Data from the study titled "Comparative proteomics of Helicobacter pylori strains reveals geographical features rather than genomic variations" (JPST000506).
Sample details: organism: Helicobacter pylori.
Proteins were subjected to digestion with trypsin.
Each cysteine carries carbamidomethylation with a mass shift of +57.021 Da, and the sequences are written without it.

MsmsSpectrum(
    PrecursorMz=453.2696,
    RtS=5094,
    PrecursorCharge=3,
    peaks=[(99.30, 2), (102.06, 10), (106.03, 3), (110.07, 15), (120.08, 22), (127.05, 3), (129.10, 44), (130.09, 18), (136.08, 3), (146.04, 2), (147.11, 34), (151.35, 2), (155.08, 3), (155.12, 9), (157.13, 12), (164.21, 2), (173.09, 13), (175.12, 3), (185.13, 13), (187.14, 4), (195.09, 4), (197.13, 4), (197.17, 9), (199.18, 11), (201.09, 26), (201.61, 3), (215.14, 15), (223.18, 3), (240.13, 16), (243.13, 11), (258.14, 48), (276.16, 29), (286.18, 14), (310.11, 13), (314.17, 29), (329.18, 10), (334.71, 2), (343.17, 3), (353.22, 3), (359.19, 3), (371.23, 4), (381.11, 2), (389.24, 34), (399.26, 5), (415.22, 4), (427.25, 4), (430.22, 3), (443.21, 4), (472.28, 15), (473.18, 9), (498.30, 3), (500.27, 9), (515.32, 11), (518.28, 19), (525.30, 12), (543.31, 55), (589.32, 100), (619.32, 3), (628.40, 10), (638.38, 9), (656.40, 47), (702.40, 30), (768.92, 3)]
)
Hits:
* KETLALIAEIEK [very high, 99%]
PTMs: none
Elemental formula: C61H108N14O20
Precursor error: +0.4 ppm
Intensity explained: 81%
Backbone bonds with an ion: 10 of 11
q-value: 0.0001
From protein: Elongation factor Ts (tsf, P55975)
Organism: Helicobacter pylori
Order taken from the database: K1-E2
Fragment ions:
589.32,y5
543.31,b5
258.14,b2
656.40,b6
129.10,y1-H2O
389.24,y3
147.11,y1
702.40,y6
314.17,IAE internal
276.16,y2
201.09,AE internal
518.28,y4
130.09,y1-NH3
240.13,b2-H2O
215.14,TL internal
472.28,b4
286.18,TLA internal
173.09,AE-CO internal
185.13,LA internal
157.13,LA-CO internal
243.13,EI internal
515.32,a5
628.40,a6
102.06,imm. E
500.27,y4-H2O
638.38,b6-H2O
399.26,TLAL internal
371.23,y3-H2O
187.14,TL-CO internal
427.25,LIAE internal
443.21,AEIE internal
415.22,ETLA internal
197.13,TL-H2O internal
359.19,b3